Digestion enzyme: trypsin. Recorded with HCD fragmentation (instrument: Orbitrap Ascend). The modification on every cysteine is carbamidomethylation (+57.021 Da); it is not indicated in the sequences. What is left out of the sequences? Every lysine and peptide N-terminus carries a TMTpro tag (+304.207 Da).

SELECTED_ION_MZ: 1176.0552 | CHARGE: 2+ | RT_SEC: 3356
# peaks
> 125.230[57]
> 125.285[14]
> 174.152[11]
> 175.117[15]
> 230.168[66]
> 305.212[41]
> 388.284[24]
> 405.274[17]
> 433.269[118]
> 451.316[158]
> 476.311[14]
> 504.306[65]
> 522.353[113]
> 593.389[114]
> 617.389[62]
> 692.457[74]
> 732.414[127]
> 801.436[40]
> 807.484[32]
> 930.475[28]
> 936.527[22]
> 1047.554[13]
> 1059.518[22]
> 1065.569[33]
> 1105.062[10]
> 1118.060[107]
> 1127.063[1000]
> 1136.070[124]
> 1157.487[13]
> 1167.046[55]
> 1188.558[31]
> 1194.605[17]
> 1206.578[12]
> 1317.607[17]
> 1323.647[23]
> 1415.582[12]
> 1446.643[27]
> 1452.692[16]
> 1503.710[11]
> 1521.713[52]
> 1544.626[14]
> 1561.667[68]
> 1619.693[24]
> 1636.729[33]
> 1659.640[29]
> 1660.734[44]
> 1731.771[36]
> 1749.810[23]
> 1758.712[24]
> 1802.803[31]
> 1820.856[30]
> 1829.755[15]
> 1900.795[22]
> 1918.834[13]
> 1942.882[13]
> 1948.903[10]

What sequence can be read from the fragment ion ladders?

A neutral mass of 2350.096 Da follows from the precursor at m/z 1176.0552 with charge 2+.

y series from the C-terminal end, starting value H2O + H+ (19.018):
y1 451.316: +432.298 = K(+304.21)
y2 522.353: +71.037 = A
y3 593.389: +71.036 = A
y4 692.457: +99.068 = V
y5 807.484: +115.027 = D
y6 936.527: +129.043 = E
y7 1065.569: +129.042 = E
y8 1194.605: +129.036 = E
y9 1323.647: +129.042 = E
y10 1452.692: +129.045 = E
y11 1619.693: +167.001 = S(+79.97)
y ion 1918.834: +299.141 = an unresolved gap
MH+ minus the last y ion: 432.27 = Q with the terminal +304.21

b fragments, read from the N-terminus, starting with one proton (1.007):
b1 433.269: +432.262 = Q with the terminal +304.21
b2 504.306: +71.037 = A
b3 617.389: +113.083 = L/I
b4 732.414: +115.025 = D
b ion 1157.487: +425.073 = an unresolved gap
b ion 1415.582: +258.095 = possibly E + E
b ion 1544.626: +129.044 = E
b ion 1659.640: +115.014 = D
b ion 1758.712: +99.072 = V
b ion 1829.755: +71.043 = A
b ion 1900.795: +71.040 = A
Remaining mass between the last b ion and MH+ - H2O: 432.30 = K(+304.21)

This spectrum was matched to QALDS[Phospho]EEEEEDVAAK, which has a computed mass of 2350.107 Da. Telling L from I takes more than these masses.

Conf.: confident, 99%
Assigned peaks: 305.212 (intact tag); 405.274 (a1); 433.269 (b1); 451.316 (y1); 476.311 (a2); 504.306 (b2); 522.353 (y2); 593.389 (y3); 617.389 (b3); 692.457 (y4); 732.414 (b4); 801.436 (b5-H3PO4); 807.484 (y5); 930.475 (b6-H3PO4); 936.527 (y6); 1047.554 (y7-H2O); 1059.518 (b7-H3PO4); 1065.569 (y7); 1127.063 (prec-H3PO4^2); 1157.487 (b7); 1167.046 (prec-H2O^2); 1188.558 (b8-H3PO4); 1194.605 (y8); 1317.607 (b9-H3PO4); 1323.647 (y9); 1415.582 (b9); 1446.643 (b10-H3PO4); 1452.692 (y10); 1521.713 (y11-H3PO4); 1544.626 (b10); 1561.667 (b11-H3PO4); 1619.693 (y11); 1636.729 (y12-H3PO4); 1659.640 (b11); 1660.734 (b12-H3PO4); 1731.771 (b13-H3PO4); 1749.810 (y13-H3PO4); 1758.712 (b12); 1802.803 (b14-H3PO4); 1820.856 (y14-H3PO4); 1829.755 (b13); 1900.795 (b14); 1918.834 (y14)